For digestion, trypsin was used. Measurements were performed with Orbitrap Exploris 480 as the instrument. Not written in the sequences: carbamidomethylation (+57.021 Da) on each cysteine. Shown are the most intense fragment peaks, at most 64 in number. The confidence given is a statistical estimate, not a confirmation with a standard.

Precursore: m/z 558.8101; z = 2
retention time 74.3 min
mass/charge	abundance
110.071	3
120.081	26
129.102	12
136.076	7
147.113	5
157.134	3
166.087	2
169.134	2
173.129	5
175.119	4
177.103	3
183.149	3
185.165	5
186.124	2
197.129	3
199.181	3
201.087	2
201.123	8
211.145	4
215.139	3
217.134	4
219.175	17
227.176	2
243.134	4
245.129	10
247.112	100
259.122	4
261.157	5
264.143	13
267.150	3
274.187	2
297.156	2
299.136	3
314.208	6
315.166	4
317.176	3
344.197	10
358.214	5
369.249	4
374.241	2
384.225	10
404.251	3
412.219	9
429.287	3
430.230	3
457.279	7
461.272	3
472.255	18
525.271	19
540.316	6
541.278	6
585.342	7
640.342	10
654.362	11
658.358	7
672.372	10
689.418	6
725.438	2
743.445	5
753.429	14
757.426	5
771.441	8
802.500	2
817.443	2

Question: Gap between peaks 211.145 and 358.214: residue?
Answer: The spacing of 147.069 matches phenylalanine (F), whose residue mass is 147.068.

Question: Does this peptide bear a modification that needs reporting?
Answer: No.

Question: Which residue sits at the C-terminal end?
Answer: The residue is methionine (M).

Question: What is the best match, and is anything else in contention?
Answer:
1) IPFVQSVVPM, probability 99%

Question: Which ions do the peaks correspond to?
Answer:
- 247.112: y2
- 120.081: immonium F
- 472.255: internal PFVQ
- 753.429: b7-H2O
- 654.362: b6-H2O
- 672.372: b6
- 344.197: internal PFV
- 245.129: internal PF
- 771.441: b7
- 585.342: b5
- 658.358: internal PFVQSV
- 457.279: b4
- 743.445: a7
- 358.214: b3
- 211.145: b2
- 315.166: internal VQS
- 217.134: internal PF-CO
- 197.129: internal VP
- 429.287: a4
- 183.149: a2
- 169.134: internal VP-CO
- 297.156: internal VQS-H2O

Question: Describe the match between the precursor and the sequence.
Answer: The theoretical m/z is 558.8097, which gives an error of +0.7 ppm.

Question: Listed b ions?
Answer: b2, b3, b4, b5, b6 and b7.